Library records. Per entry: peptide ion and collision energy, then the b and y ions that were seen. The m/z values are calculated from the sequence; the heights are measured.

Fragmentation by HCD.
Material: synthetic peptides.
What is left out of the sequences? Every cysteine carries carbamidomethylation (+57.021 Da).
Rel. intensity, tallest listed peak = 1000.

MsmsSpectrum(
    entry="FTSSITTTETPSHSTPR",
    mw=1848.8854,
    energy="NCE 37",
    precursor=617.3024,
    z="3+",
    peaks=[(781.395, 1000, "y7"), (882.443, 380, "y8"), (1112.533, 340, "y10"), (1011.485, 250, "y9"), (1213.581, 240, "y11"), (1314.628, 230, "y12"), (391.201, 220, "y7++"), (249.123, 190, "b2"), (175.119, 180, "y1"), (441.725, 160, "y8++"), (460.251, 160, "y4"), (597.310, 140, "y5"), (684.342, 140, "y6"), (272.172, 130, "y2"), (607.294, 120, "y11++"), (657.818, 110, "y12++"), (342.675, 50, "y6++"), (556.770, 40, "y10++")]
)

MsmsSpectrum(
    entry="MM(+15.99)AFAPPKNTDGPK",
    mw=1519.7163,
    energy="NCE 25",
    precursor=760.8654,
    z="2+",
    peaks=[(953.505, 1000, "y9"), (301.187, 240, "y3"), (1024.542, 240, "y10"), (350.120, 200, "b3"), (568.226, 200, "b5"), (1220.544, 140, "b11"), (279.083, 130, "b2"), (1242.648, 130, "y12"), (497.189, 110, "b4"), (621.828, 100, "y12++"), (1171.611, 100, "y11"), (477.256, 60, "y9++"), (512.775, 60, "y10++"), (695.345, 60, "y13++"), (856.452, 50, "y8"), (147.113, 40, "y1"), (586.309, 40, "y11++")]
)

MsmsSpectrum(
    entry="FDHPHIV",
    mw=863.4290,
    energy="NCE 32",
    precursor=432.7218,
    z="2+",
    peaks=[(634.273, 1000, "b5"), (400.162, 640, "b3"), (465.282, 520, "y4"), (317.640, 280, "b5++"), (368.229, 280, "y3"), (301.674, 260, "y5++"), (231.170, 230, "y2"), (263.103, 120, "b2"), (118.086, 110, "y1"), (359.188, 110, "y6++"), (497.214, 110, "b4"), (717.368, 100, "y6"), (374.182, 60, "b6++"), (602.341, 40, "y5"), (747.357, 40, "b6")]
)

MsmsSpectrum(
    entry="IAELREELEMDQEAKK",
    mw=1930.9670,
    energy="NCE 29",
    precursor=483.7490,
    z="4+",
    peaks=[(606.968, 1000, "y15+++"), (583.289, 390, "y14+++"), (718.373, 270, "y6"), (849.413, 240, "y7"), (841.441, 190, "b7"), (425.210, 140, "y7++"), (185.128, 130, "b2"), (603.346, 100, "y5"), (809.909, 100, "y13++"), (540.275, 90, "y13+++"), (978.456, 90, "y8"), (346.245, 80, "y3"), (475.287, 80, "y4"), (147.113, 70, "y1"), (302.177, 60, "y5++"), (729.351, 60, "b12++"), (359.690, 50, "y6++"), (489.732, 50, "y8++"), (275.208, 40, "y2"), (753.367, 40, "y12++"), (421.224, 30, "b7++"), (546.274, 30, "y9++"), (1083.568, 30, "b9"), (502.580, 20, "y12+++"), (542.288, 20, "b9++"), (874.430, 20, "y14++"), (954.525, 20, "b8")]
)

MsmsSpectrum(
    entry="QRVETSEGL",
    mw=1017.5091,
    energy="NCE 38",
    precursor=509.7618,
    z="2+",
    peaks=[(132.102, 1000, "y1"), (189.123, 910, "y2"), (830.400, 490, "b7"), (513.278, 460, "b4"), (701.358, 360, "b6"), (887.422, 350, "b8"), (614.326, 250, "b5"), (285.167, 200, "b2"), (384.235, 70, "b3"), (257.143, 20, "b4++"), (318.166, 20, "y3"), (307.666, 10, "b5++"), (351.182, 10, "b6++")]
)

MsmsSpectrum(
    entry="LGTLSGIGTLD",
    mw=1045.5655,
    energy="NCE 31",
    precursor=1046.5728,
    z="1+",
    peaks=[(529.298, 1000, "b6"), (272.160, 667, "b3"), (575.304, 359, "y6"), (642.382, 359, "b7"), (247.129, 333, "y2"), (385.245, 282, "b4"), (405.198, 282, "y4"), (472.277, 282, "b5"), (662.336, 256, "y7"), (518.282, 179, "y5"), (171.113, 128, "b2"), (800.451, 128, "b9"), (699.404, 103, "b8")]
)